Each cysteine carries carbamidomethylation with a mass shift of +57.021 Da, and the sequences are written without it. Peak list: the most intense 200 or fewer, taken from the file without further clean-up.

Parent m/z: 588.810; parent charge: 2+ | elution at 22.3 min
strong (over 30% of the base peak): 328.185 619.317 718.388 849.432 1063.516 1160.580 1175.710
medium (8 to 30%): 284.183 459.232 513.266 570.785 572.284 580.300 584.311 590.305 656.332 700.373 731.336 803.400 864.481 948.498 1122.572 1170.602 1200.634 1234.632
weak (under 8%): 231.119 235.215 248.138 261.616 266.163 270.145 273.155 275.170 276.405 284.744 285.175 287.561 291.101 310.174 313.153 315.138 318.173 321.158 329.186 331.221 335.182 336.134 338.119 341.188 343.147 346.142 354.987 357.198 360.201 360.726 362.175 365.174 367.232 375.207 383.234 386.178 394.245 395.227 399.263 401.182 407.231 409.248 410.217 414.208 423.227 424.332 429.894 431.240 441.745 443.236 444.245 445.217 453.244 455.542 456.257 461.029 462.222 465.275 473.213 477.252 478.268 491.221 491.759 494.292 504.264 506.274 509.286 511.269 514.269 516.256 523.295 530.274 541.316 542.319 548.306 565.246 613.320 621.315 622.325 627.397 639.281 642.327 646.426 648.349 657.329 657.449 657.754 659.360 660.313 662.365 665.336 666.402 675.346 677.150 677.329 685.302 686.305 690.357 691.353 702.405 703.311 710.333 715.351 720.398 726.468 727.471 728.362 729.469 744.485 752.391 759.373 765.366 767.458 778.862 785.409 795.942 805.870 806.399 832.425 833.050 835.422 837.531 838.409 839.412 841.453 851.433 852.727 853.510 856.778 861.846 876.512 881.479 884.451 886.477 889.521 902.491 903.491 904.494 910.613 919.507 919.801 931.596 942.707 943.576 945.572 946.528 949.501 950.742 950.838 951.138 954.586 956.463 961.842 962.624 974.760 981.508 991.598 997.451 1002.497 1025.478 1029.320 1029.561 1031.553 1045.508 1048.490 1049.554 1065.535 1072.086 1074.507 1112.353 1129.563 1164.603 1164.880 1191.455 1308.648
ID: LDVMVSTFHK (0.99)
Mods: none | Chemical formula: C53H85N13O15S | Monoisotopic mass: 1175.6009 Da | Intensity explained: 33% | Cleavages seen: 6 of 9 | Protein: Protein S100-A4 (S100A4, P26447) | Taxon: Homo sapiens | Precursor neutral mass: 1175.605 Da
Annotation: 431.240: y3, 619.317: y5, 718.388: y6, 849.432: y7, 948.498: y8, 1063.516: y9, 328.185: b3, 459.232: b4, 266.163: y2-H2O, 414.208: y3-NH3, 700.373: y6-H2O, 1045.508: y9-H2O, 310.174: b3-H2O, 728.362: b7-H2O, 580.300: precursor-NH3++, 346.142: int(DVM), 473.213: int(STFH), 329.186: b3 M+1, 949.501: y8 M+1

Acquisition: The sample originates from Homo sapiens. Leaflet tissue homogenised in T-PER with protease inhibitors, acetone precipitation, urea, DTT/iodoacetamide, trypsin digestion, C18 ZipTip desalting; nanoUHPLC C18 (Bruker Fifteen column), timsTOF Pro DDA-PASEF, positive mode. Proteins were proteolysed with trypsin.